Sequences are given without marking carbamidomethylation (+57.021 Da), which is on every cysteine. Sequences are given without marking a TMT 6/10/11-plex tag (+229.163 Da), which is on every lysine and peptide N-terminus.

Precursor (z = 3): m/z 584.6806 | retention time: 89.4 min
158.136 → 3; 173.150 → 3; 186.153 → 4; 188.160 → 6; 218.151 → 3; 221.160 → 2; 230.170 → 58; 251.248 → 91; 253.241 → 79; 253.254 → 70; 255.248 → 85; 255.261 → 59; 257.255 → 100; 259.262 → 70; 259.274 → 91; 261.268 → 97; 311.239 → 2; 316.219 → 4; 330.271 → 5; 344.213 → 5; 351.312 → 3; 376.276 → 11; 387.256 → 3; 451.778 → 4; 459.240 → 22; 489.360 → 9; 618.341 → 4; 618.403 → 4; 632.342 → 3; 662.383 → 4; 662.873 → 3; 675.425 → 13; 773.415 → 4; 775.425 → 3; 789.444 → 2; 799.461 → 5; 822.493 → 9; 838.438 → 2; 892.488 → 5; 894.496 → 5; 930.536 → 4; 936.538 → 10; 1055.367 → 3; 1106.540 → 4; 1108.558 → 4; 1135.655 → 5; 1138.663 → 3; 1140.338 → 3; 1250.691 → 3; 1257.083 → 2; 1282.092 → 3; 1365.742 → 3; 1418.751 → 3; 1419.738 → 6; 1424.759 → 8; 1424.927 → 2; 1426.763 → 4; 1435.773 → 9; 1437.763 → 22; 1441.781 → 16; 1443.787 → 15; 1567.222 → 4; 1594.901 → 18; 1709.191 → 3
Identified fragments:
376.276,y1 +K
489.360,y2 +L
618.403,y3 +E
675.425,y4 +G
822.493,y5 +F
936.538,y6 +N
344.213,b1 +N
459.240,b2 +D
930.536,b4 +KN
632.342,b7++ +FGE
316.219,a1
230.170,tag ion
Top hit: NDKNFGELK
Confidence: 0.90
Modified residues: only the fixed ones; Formula: C70[13C]12H133N16[15N]3O22; Theoretical neutral mass: 1751.0186 Da; Precursor mass error: +0.8 ppm; Explained intensity: 14%; Backbone bonds with an ion: 8 of 8; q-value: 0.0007; Neutral mass: 1751.020 Da; Stretches of unproven order: none

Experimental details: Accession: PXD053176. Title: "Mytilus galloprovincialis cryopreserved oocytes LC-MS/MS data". Sample from Mytilus galloprovincialis. Sample conditions: material: oocytes; multiplexed conditions: seawater control, DMSO 1.5 M, ethylene glycol 1.5 M, each cryoprotectant with flash freezing or monitored slow freezing; fraction: 5. The digesting enzyme was trypsin. Run on LTQ Orbitrap Elite.